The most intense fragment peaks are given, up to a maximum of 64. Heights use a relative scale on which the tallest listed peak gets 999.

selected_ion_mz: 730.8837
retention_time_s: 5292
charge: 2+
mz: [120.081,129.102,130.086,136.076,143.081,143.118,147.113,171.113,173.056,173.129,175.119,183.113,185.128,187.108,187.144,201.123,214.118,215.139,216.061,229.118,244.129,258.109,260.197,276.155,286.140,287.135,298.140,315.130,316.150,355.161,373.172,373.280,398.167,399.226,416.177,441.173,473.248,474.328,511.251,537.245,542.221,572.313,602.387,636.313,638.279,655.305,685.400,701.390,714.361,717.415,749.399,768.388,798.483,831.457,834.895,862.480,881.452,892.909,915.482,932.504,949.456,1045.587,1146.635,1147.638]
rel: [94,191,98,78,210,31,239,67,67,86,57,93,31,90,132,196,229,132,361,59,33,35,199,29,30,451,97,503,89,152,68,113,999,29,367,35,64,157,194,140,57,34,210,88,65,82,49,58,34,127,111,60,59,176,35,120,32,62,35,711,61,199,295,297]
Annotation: {"147.113": "y1", "260.197": "y2", "373.280": "y3", "474.328": "y4", "602.387": "y6", "717.415": "y7", "831.457": "y8", "932.504": "y9", "1045.587": "y10", "1146.635": "y11", "216.061": "b2", "315.130": "b3", "416.177": "b4", "129.102": "y1-H2O", "130.086": "y1-NH3", "915.482": "y9-NH3", "398.167": "b4-H2O", "511.251": "b5-H2O", "287.135": "a3", "173.056": "DG internal", "173.129": "VT-CO internal", "183.113": "VT-H2O internal", "187.144": "TI-CO internal", "201.123": "VT internal", "215.139": "TI internal", "298.140": "DVT-H2O internal", "316.150": "DVT internal", "1147.638": "y11 isotope"}
Sequence: (carb)-GDVTITNDGATILK (prob. 90%)
Formula: C61H105N17O24
Observed mass: 1459.753 Da
Order not fixed by the main ion series: G1-D2, G9-A10

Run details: Source species: Homo sapiens. Protease: trypsin. Instrument = Q Exactive; fragmentation = HCD.